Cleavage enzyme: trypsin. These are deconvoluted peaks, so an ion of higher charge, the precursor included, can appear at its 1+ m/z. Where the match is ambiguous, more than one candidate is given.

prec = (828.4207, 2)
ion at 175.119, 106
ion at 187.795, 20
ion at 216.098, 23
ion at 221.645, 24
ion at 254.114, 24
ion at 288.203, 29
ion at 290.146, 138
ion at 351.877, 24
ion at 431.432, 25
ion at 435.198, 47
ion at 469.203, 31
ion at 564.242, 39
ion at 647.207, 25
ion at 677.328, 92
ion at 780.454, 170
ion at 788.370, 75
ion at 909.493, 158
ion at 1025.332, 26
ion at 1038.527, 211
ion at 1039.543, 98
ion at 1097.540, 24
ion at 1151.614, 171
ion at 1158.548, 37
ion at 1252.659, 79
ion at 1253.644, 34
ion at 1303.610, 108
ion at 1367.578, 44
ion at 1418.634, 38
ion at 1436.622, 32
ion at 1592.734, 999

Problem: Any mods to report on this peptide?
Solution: No, there is none to report.

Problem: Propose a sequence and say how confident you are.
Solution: GGTSTTLEEGGIQHIR (0.99)

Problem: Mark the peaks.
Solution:
| m/z | ion |
|---|---|
| 175.119 | y1 |
| 216.098 | b3 |
| 288.203 | y2 |
| 780.454 | y7 |
| 909.493 | y8 |
| 1038.527 | y9 |
| 1151.614 | y10 |
| 1252.659 | y11 |

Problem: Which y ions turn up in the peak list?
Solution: y1, y2, y7, y8, y9, y10 and y11.

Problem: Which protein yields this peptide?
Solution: Nesprin-1-like isoform X1 (LOC113497210, A0A7E5VVT2, Trichoplusia ni), residues 11946 to 11961.

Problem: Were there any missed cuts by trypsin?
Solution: Zero.